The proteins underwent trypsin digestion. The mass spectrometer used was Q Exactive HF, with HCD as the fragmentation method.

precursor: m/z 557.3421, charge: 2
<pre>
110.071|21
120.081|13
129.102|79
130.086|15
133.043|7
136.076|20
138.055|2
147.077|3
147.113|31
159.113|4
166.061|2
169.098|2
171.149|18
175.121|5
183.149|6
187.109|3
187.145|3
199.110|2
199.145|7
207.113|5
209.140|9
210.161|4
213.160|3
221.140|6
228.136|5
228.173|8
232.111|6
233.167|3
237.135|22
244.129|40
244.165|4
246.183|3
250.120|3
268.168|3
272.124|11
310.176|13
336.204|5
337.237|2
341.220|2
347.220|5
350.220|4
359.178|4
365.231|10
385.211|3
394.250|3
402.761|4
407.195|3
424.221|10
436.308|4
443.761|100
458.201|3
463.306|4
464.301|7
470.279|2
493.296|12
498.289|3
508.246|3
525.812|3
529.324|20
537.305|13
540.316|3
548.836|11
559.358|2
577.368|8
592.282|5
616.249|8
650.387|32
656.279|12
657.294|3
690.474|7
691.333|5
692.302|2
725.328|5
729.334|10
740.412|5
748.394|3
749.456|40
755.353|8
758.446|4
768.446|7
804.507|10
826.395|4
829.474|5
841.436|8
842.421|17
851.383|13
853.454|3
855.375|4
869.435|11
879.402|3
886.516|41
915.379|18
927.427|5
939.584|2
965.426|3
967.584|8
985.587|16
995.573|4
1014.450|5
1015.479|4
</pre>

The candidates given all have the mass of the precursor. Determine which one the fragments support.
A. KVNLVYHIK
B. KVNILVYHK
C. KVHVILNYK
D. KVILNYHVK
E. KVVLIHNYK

C
Matching the b and y ions to the spectrum gives 7 for A, 7 for B, 17 for C, 8 for D and 12 for E.

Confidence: 0.99
Fragment matches: H immonium (110.071), y1-H2O (129.102), y1-NH3 (130.086), Y immonium (136.076), y1 (147.113), int. VH-CO (209.140), b2-H2O (210.161), int. VI (213.160), int. LN (228.136), b2 (228.173), int. VH (237.135), y2 (310.176), int. VHV (336.204), a3 (337.237), int. ILN (341.220), b3-H2O (347.220), int. HVI (350.220), b3 (365.231), b7-NH3 2+ (394.250), b7 2+ (402.761), y3-NH3 (407.195), y3 (424.221), a4 (436.308), y7 2+ (443.761), int. HVIL (463.306), b4 (464.301), y8 2+ (493.296), y4 (537.305), precursor-NH3 2+ (548.836), y5 (650.387), b6 (690.474), y6 (749.456), b7 (804.507), y7 (886.516), a8 (939.584), b8 (967.584), y8 (985.587)
Probably co-isolated: VVC(+57.02)VGM(+15.99)NYR, charge 2, m/z 557.26; its peaks: y1 (175.121), b2 (199.145), b3 (359.178), y6 (755.353), y7 (915.379), y8 (1014.450)